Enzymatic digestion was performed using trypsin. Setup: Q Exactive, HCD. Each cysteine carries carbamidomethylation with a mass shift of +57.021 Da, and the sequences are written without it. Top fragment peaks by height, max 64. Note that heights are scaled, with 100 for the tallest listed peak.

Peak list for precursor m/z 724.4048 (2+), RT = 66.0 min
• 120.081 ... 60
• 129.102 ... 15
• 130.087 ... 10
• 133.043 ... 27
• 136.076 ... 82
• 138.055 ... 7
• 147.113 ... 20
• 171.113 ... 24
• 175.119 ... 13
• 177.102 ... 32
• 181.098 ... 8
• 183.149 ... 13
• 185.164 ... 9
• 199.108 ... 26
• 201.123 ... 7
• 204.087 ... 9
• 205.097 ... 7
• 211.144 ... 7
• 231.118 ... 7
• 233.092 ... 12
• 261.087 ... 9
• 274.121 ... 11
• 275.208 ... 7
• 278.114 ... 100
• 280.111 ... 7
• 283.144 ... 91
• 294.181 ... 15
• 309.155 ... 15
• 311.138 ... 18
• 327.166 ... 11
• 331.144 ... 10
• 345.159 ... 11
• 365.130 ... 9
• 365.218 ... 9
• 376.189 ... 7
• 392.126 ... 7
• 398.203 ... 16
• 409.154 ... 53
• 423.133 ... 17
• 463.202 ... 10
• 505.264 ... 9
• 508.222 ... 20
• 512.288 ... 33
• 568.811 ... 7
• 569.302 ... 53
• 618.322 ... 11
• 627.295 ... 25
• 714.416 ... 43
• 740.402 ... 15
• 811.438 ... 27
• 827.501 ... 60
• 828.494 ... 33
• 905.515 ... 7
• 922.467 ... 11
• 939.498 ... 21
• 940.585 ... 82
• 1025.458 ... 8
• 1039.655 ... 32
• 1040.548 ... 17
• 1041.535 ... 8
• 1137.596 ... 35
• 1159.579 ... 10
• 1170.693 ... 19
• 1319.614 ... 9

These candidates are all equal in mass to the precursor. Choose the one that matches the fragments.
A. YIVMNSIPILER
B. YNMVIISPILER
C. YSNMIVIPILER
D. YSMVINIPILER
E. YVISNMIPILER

B = YNMVIISPILER. Match counts for b and y ions: 2 for A, 9 for B, 1 for C, 1 for D and 1 for E.

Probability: 99%
Explained peaks:
175.119	y1
714.416	y6
827.501	y7
940.585	y8
1039.655	y9
1170.693	y10
278.114	b2
409.154	b3
508.222	b4
261.087	b2-NH3
392.126	b3-NH3
345.159	internal NMV
136.076	imm. Y